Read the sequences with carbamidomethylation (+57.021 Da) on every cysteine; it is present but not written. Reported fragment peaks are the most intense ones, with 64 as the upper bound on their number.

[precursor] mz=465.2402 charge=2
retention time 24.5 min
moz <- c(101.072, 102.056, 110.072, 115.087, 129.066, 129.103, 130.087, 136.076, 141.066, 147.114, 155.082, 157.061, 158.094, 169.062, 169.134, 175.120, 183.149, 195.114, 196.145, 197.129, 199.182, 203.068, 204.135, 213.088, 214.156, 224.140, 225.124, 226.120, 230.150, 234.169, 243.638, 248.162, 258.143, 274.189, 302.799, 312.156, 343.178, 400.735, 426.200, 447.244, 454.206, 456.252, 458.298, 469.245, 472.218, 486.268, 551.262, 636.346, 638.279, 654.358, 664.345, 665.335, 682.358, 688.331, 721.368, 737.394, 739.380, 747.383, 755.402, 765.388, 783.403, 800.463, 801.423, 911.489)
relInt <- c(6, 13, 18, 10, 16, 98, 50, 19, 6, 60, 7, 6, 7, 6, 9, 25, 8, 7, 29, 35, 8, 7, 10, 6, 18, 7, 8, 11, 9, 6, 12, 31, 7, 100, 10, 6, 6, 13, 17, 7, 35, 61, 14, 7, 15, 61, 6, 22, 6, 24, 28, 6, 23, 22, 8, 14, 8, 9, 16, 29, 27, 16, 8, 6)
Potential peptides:
- QISDPDVR	99%
Modifications: none
Theoretical neutral mass: 928.4614 Da
Error: +4.8 ppm
Intensity explained: 28%
Order taken from the database: S3-D4, P5-D6
Fragment annotation: y1 (175.120), y2 (274.189), y4 (486.268), y4(2+) (243.638), y6 (688.331), y7 (801.423), y1-17 (158.094), y4-17 (469.245), y7-18 (783.403), b2-18 (224.140), b2-17 (225.124), b3-17 (312.156), b4-18 (426.200), b6-18 (638.279), a1 (101.072), a2 (214.156)

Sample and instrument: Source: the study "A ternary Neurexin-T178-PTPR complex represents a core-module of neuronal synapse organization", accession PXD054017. Species listed for the study: Mus musculus and Rattus norvegicus. The proteins underwent trypsin digestion. Fragmentation technique: HCD.